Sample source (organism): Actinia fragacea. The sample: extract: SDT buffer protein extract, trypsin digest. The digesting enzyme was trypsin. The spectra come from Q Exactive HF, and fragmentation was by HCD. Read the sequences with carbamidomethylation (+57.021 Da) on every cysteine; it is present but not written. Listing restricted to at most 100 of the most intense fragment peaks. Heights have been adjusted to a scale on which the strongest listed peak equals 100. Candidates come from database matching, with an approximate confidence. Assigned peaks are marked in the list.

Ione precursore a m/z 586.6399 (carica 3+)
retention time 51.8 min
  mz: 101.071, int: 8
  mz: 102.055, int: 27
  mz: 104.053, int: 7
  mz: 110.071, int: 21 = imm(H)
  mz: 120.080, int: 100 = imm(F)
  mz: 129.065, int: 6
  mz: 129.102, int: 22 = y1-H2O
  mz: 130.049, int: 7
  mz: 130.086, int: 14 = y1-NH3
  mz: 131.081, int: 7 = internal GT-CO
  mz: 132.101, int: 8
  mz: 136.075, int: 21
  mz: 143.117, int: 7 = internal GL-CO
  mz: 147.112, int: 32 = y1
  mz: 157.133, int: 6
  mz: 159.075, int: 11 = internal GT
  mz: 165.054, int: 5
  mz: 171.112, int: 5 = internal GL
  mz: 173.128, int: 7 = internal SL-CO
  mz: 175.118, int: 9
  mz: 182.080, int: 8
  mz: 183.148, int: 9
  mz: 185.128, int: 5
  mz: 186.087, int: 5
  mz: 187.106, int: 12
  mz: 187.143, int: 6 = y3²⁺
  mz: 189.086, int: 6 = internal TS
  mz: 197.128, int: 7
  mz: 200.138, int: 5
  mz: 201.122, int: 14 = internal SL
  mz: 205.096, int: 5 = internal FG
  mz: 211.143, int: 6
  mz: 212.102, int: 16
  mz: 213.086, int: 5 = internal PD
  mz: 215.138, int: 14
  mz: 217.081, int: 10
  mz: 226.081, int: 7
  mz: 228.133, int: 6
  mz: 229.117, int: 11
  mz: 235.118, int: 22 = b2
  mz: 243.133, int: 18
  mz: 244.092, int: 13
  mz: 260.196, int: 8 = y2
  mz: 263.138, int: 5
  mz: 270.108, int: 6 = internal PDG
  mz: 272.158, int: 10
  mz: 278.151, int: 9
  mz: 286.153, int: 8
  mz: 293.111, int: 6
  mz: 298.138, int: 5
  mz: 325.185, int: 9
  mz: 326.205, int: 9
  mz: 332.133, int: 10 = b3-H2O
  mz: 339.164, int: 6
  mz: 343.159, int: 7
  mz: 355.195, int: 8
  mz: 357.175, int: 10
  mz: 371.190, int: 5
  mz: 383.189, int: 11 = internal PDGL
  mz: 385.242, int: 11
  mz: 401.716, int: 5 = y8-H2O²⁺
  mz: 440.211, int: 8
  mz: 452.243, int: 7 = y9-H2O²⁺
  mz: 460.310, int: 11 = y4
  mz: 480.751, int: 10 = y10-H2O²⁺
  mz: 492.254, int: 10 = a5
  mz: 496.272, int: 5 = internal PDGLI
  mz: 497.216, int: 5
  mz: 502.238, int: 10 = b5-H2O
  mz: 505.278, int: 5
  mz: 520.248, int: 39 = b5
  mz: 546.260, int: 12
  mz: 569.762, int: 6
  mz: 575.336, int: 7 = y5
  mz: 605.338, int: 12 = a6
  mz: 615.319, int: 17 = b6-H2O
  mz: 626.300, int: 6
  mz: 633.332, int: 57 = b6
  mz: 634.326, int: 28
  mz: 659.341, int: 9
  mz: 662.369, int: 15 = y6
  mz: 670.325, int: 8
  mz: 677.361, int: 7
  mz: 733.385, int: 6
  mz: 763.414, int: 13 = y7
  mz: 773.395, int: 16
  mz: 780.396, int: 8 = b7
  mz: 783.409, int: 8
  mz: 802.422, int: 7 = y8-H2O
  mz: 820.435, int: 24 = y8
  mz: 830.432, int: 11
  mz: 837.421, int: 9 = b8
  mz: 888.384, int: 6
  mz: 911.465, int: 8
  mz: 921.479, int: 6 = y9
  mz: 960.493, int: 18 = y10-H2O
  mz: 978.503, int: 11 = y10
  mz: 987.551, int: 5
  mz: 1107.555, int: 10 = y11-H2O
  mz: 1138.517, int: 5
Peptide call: HPDGLIFGTGTSDSLIK (firm)
Mods: none; Calculated mass: 1756.8996 Da; Error: -1.0 ppm; Intensity explained: 55%; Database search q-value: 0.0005; Protein: Pre-mRNA-processing factor 19 (LOC116308026, A0A6P8JCD1); Position in protein: 469-485; Precursor neutral mass: 1756.898 Da; Order not shown by the fragments: H1-P2, D3-L5